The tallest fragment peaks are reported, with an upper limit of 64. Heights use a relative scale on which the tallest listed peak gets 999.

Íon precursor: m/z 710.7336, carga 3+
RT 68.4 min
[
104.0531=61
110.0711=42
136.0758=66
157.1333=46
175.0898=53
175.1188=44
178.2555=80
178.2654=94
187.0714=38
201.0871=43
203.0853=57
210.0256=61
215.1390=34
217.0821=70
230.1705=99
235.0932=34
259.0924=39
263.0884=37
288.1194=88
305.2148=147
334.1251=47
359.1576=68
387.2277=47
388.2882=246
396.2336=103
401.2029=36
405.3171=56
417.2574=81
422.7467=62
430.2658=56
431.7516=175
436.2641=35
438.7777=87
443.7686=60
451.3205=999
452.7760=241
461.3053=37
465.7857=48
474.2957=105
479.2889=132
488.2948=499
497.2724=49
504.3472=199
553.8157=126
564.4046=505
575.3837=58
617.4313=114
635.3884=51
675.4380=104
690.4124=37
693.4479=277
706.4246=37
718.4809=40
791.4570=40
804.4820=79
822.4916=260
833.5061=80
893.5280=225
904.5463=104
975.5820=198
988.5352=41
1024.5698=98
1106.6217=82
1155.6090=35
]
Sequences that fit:
1) K(+304.21)AITDAAMMAEELK(+304.21): 0.85
2) (+304.21)-KAITDAAMMAEELK(+304.21): 0.10
Mods: a TMTpro tag on K1 and a TMTpro tag on K14; Elemental formula: C80[13C]14H162N18[15N]4O28S2; Calculated mass: 2129.1721 Da; Precursor mass error: +3.2 ppm; Bond coverage: 12 of 13; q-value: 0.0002; Neutral mass: 2129.179 Da; Order not fixed by the main ion series: K1-A2
Explained peaks for the first candidate: imm. M (104.0531); int AM-CO (175.0898); int DA (187.0714); int AE (201.0871); int AM (203.0853); int IT (215.1390); int TD (217.0821); int MM-CO (235.0932); int EE (259.0924); int MM (263.0884); int TDA (288.1194); cleaved tag (305.2148); int AMM (334.1251); int TDAA (359.1576); int AITD (401.2029); a1 (405.3171); b5^2+ (417.2574); b6-H2O^2+ (443.7686); y1 (451.3205); b6^2+ (452.7760); b7-H2O^2+ (479.2889); b7^2+ (488.2948); b2 (504.3472); b8^2+ (553.8157); y2 (564.4046); b3 (617.4313); y3-H2O (675.4380); y3 (693.4479); b4 (718.4809); y4-H2O (804.4820); y4 (822.4916); b5 (833.5061); y5 (893.5280); b6 (904.5463); b7 (975.5820); y6 (1024.5698); b8 (1106.6217); y7 (1155.6090)

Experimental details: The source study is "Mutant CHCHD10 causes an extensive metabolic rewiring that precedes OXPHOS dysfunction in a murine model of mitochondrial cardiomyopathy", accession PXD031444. Sample: Mus musculus. Sample conditions: material: heart. The peptides come from proteins digested with trypsin. How were the spectra acquired? On Orbitrap Fusion Lumos, using HCD.